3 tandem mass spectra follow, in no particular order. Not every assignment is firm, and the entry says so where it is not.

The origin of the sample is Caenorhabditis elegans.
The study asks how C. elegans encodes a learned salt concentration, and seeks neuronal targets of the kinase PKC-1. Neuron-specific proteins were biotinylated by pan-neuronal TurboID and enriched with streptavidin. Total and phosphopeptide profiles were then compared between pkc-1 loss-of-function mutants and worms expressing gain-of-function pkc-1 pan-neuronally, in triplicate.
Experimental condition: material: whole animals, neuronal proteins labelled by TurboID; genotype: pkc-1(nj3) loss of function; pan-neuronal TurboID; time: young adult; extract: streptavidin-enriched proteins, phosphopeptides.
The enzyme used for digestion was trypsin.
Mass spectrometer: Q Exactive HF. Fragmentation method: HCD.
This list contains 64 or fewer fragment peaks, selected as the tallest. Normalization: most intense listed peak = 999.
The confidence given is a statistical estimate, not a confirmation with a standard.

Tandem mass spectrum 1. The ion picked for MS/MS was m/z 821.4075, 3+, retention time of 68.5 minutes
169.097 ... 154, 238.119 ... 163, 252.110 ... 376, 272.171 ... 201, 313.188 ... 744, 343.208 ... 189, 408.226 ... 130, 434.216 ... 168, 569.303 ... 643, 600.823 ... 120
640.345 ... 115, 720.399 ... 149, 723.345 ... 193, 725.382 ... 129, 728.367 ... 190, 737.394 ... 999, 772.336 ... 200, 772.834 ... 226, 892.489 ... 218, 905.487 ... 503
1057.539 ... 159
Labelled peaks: 272.17 = y2, 343.21 = y3, 569.30 = y5, 640.35 = y6, 737.39 = y7, 905.49 = y9, 892.49 = b10, 600.82 = b14-18^2, 169.10 = AP internal, 313.19 = PSK internal, 408.23 = PAPAA internal
Call: TAPSKPAPAAPASAATS[+79.9663]PAPAPEAPR - 0.45; TAPSKPAPAAPAS[+79.9663]AATSPAPAPEAPR - 0.30; TAPSKPAPAAPASAAT[+79.9663]SPAPAPEAPR - 0.10
Positional isomers that this scan does not fully resolve.
Observed mass: 2461.201 Da

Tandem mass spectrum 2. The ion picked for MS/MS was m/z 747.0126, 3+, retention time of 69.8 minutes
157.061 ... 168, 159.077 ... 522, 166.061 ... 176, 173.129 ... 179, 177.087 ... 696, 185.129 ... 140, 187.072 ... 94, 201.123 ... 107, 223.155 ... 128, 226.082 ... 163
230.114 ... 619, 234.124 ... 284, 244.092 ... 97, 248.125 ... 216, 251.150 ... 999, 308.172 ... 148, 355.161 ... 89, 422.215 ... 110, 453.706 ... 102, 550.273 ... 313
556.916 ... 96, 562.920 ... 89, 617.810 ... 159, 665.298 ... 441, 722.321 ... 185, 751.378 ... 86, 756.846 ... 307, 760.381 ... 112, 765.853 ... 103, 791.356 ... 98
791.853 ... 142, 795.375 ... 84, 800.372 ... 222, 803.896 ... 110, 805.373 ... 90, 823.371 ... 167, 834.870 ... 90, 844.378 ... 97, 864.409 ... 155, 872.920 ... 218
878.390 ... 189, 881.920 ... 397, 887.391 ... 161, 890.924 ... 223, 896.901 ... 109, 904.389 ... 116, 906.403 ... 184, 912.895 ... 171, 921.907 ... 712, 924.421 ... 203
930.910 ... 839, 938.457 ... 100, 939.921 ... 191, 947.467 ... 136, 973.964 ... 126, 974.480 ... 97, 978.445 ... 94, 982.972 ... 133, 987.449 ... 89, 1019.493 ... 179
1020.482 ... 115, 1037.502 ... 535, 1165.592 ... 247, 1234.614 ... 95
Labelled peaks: 177.09 = y2, 248.13 = y3, 251.15 = b2, 308.17 = b3, 422.22 = b4, 550.27 = b5, 665.30 = b6, 722.32 = b7, 765.85 = b14^2, 939.92 = b18^2, 159.08 = y2-18, 230.11 = y3-18, 906.40 = b9-98, 453.71 = b9-98^2, 1019.49 = b10-98, 1234.61 = b12-98, 617.81 = b12-98^2, 756.85 = b14-18^2, 760.38 = b15-98^2, 803.90 = b16-98^2, 844.38 = b16-17^2, 887.39 = b17-18^2, 890.92 = b18-98^2, 930.91 = b18-18^2, 947.47 = b19-98^2, 987.45 = b19-18^2, 223.16 = a2, 173.13 = SI-28 internal, 185.13 = IA internal, 201.12 = SI internal, 244.09 = QN[+0.9840] internal
Call: LHGNQN[+0.9840]GT[+79.9663]TLKSPTSSSSIAAS - 0.90
Formula: C88H148N27O39P
Observed mass: 2238.016 Da

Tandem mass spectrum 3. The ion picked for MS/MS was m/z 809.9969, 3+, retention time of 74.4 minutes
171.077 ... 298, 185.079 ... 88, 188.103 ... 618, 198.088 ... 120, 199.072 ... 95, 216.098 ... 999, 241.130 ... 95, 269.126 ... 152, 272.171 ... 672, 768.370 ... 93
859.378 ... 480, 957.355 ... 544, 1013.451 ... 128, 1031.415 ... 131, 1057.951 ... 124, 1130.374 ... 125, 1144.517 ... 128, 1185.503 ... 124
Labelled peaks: 272.17 = y2, 957.36 = y8, 216.10 = b2, 1185.50 = b12, 859.38 = y8-98, 1031.42 = y10-98, 1144.52 = y11-98, 198.09 = b2-18, 199.07 = b2-17, 269.13 = b3-18, 188.10 = a2
Call: NTANGSTSSDHLLGDPSSSC[+57.0215]S[+79.9663]PR isolated at M+1 - 0.45
Observed mass: 2426.969 Da (M+1 peak)